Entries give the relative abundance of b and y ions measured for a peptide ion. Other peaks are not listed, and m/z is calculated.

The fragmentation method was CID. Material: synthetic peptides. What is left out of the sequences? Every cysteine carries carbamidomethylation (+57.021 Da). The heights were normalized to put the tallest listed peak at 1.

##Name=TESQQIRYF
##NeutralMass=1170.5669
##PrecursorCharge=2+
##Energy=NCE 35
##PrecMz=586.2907
231.098: 0.28 "b2"
299.671: 0.02 "y4++"
318.130: 0.05 "b3"
329.150: 0.35 "y2"
422.220: 0.11 "b7++"
427.730: 0.07 "y6++"
446.188: 0.06 "b4"
471.246: 0.22 "y7++"
485.251: 1.00 "y3"
503.751: 0.48 "b8++"
535.767: 0.02 "y8++"
574.247: 0.14 "b5"
598.335: 0.41 "y4"
687.331: 0.30 "b6"
726.393: 0.30 "y5"
843.432: 0.57 "b7"
854.452: 0.11 "y6"
941.484: 0.80 "y7"
1006.495: 0.12 "b8"
//

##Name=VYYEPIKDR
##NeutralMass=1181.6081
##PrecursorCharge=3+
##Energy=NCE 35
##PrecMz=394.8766
263.139: 0.10 "b2"
314.692: 0.04 "y5++"
460.745: 1.00 "y7++"
542.277: 0.49 "y8++"
628.378: 0.03 "y5"
//

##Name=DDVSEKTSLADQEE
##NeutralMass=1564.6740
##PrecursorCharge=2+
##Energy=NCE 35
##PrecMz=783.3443
277.103: 0.08 "y2"
330.130: 0.06 "b3"
388.177: 0.04 "b7++"
405.162: 0.08 "y3"
417.162: 0.04 "b4"
520.189: 0.39 "y4"
546.204: 0.09 "b5"
575.267: 0.01 "y10++"
581.267: 0.02 "b11++"
591.226: 0.42 "y5"
618.783: 0.06 "y11++"
645.296: 0.08 "b12++"
668.317: 0.13 "y12++"
674.299: 0.10 "b6"
704.310: 0.23 "y6"
709.818: 0.79 "b13++"
725.831: 0.01 "y13++"
775.347: 0.07 "b7"
791.342: 0.05 "y7"
862.379: 0.19 "b8"
892.389: 0.21 "y8"
975.463: 0.66 "b9"
1020.484: 0.19 "y9"
1046.500: 1.00 "b10"
1149.527: 0.11 "y10"
1161.527: 0.32 "b11"
1236.559: 0.21 "y11"
1289.586: 0.26 "b12"
1418.628: 0.03 "b13"
//

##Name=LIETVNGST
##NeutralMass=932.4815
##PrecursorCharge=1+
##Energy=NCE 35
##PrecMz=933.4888
356.218: 0.07 "b3"
378.162: 0.03 "y4"
457.266: 0.10 "b4"
477.230: 0.10 "y5"
556.334: 0.61 "b5"
578.278: 0.29 "y6"
670.377: 0.41 "b6"
707.321: 0.37 "y7"
727.398: 0.42 "b7"
814.430: 1.00 "b8"
//

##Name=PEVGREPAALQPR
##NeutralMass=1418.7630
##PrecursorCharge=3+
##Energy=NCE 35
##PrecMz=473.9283
227.103: 0.10 "b2"
272.172: 0.02 "y2"
326.171: 0.02 "b3"
334.672: 0.03 "b6++"
376.724: 0.02 "y7++"
383.193: 0.01 "b4"
400.230: 0.03 "y3"
418.717: 0.04 "b8++"
454.235: 0.03 "b9++"
510.777: 0.02 "b10++"
513.314: 0.04 "y4"
547.807: 0.22 "y10++"
574.807: 0.02 "b11++"
584.352: 0.05 "y5"
597.341: 1.00 "y11++"
655.389: 0.01 "y6"
661.862: 0.22 "y12++"
668.336: 0.02 "b6"
752.441: 0.02 "y7"
//

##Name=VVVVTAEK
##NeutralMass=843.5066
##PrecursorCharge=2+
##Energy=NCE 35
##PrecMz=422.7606
199.144: 0.33 "b2"
298.213: 0.07 "b3"
323.692: 0.02 "y6++"
347.193: 0.01 "y3"
397.281: 0.02 "b4"
448.240: 0.04 "y4"
547.309: 0.15 "y5"
646.377: 1.00 "y6"
745.445: 0.02 "y7"
//

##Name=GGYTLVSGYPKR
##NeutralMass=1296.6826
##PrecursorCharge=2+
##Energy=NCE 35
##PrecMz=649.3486
278.114: 0.02 "b3"
379.161: 0.06 "b4"
400.267: 0.22 "y3"
403.730: 0.03 "y7++"
460.272: 0.07 "y8++"
492.245: 0.11 "b5"
510.795: 0.15 "y9++"
562.293: 0.02 "b11++"
563.330: 0.16 "y4"
591.314: 0.13 "b6"
592.327: 0.10 "y10++"
620.352: 0.38 "y5"
678.346: 0.03 "b7"
707.383: 1.00 "y6"
735.367: 0.02 "b8"
806.452: 0.71 "y7"
898.430: 0.06 "b9"
919.536: 0.18 "y8"
1020.584: 0.05 "y9"
1123.578: 0.02 "b11"
//

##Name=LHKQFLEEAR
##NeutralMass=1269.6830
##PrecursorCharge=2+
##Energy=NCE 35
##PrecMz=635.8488
246.156: 0.12 "y2"
251.150: 0.54 "b2"
375.199: 0.09 "y3"
379.245: 0.11 "b3"
504.241: 0.10 "y4"
507.304: 0.15 "b4"
510.777: 0.36 "y8++"
513.274: 0.01 "b8++"
548.793: 0.03 "b9++"
579.307: 0.65 "y9++"
617.325: 0.27 "y5"
654.372: 0.04 "b5"
764.394: 0.35 "y6"
767.456: 0.08 "b6"
892.452: 0.71 "y7"
896.499: 0.08 "b7"
1020.547: 1.00 "y8"
1025.542: 0.15 "b8"
1096.579: 0.04 "b9"
//

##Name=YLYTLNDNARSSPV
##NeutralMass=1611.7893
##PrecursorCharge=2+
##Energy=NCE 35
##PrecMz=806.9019
277.155: 0.06 "b2"
302.171: 0.02 "y3"
389.203: 0.02 "y4"
440.218: 0.07 "b3"
536.773: 0.02 "y10++"
541.266: 0.07 "b4"
545.304: 0.17 "y5"
587.297: 0.04 "y11++"
612.804: 0.05 "b10++"
616.341: 0.11 "y6"
654.350: 0.12 "b5"
656.320: 0.02 "b11++"
668.828: 0.46 "y12++"
699.836: 0.12 "b12++"
725.370: 0.03 "y13++"
730.384: 0.20 "y7"
748.362: 0.21 "b13++"
768.393: 0.05 "b6"
845.411: 0.13 "y8"
883.420: 0.08 "b7"
959.454: 0.62 "y9"
997.463: 0.02 "b8"
1068.500: 0.04 "b9"
1072.538: 0.18 "y10"
1173.586: 0.27 "y11"
1224.601: 0.23 "b10"
1311.633: 0.09 "b11"
1336.649: 0.12 "y12"
1398.665: 1.00 "b12"
//

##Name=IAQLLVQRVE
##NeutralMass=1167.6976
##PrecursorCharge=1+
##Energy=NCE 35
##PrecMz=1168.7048
403.230: 0.01 "y3"
426.271: 0.06 "b4"
531.289: 0.03 "y4"
539.355: 0.08 "b5"
630.357: 0.02 "y5"
638.424: 0.11 "b6"
743.441: 0.04 "y6"
766.482: 0.05 "b7"
856.525: 0.05 "y7"
922.583: 1.00 "b8"
984.584: 0.04 "y8"
1021.652: 0.54 "b9"
1055.621: 0.02 "y9"
//

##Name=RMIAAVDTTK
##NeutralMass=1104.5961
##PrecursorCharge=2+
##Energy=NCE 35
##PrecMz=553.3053
248.160: 0.12 "y2"
288.149: 0.02 "b2"
321.691: 0.01 "b6++"
349.208: 0.52 "y3"
401.233: 0.04 "b3"
429.729: 0.04 "b8++"
464.235: 0.12 "y4"
472.270: 0.05 "b4"
480.253: 0.02 "b9++"
543.307: 0.45 "b5"
563.304: 0.03 "y5"
634.341: 0.04 "y6"
642.376: 0.24 "b6"
705.378: 0.03 "y7"
757.403: 1.00 "b7"
818.462: 0.04 "y8"
858.450: 0.22 "b8"
949.502: 0.06 "y9"
959.498: 0.29 "b9"
//

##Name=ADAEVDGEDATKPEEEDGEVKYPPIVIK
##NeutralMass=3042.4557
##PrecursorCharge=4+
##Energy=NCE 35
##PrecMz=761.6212
258.108: 0.02 "b3"
359.265: 0.01 "y3"
387.151: 0.05 "b4"
415.263: 0.01 "y7++"
486.219: 0.05 "b5"
528.844: 0.02 "y9++"
601.246: 0.03 "b6"
601.762: 0.01 "b12++"
614.656: 0.11 "y16+++"
621.876: 0.04 "y11++"
657.354: 0.02 "y17+++"
658.268: 0.03 "b7"
666.455: 0.02 "y6"
679.390: 0.01 "y12++"
691.037: 0.02 "y18+++"
738.989: 0.01 "b21+++"
743.911: 0.04 "y13++"
753.058: 0.08 "y20+++"
787.310: 0.01 "b8"
796.072: 0.04 "y21+++"
808.432: 0.01 "y14++"
815.079: 0.24 "y22+++"
829.518: 0.02 "y7"
853.422: 1.00 "y23+++"
886.445: 0.96 "y24+++"
902.337: 0.02 "b9"
921.480: 0.15 "y16++"
929.459: 0.28 "y25+++"
929.877: 0.29 "b18++"
953.138: 0.46 "y26+++"
957.613: 0.01 "y8"
991.480: 0.09 "y27+++"
1056.682: 0.01 "y9"
1074.422: 0.02 "b11"
1202.517: 0.01 "b12"
//

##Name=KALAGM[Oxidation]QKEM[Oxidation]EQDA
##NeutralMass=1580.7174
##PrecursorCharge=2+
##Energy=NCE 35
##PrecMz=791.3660
384.261: 0.04 "b4"
588.317: 0.02 "b6"
609.218: 0.02 "y5"
625.299: 0.06 "b11++"
689.329: 0.13 "b12++"
716.376: 0.08 "b7"
727.319: 0.25 "y13++"
738.261: 0.28 "y6"
746.842: 1.00 "b13++"
844.471: 0.06 "b8"
866.356: 0.02 "y7"
973.514: 0.04 "b9"
994.415: 0.04 "y8"
1120.549: 0.02 "b10"
1198.471: 0.04 "y10"
1249.592: 0.04 "b11"
1269.509: 0.04 "y11"
//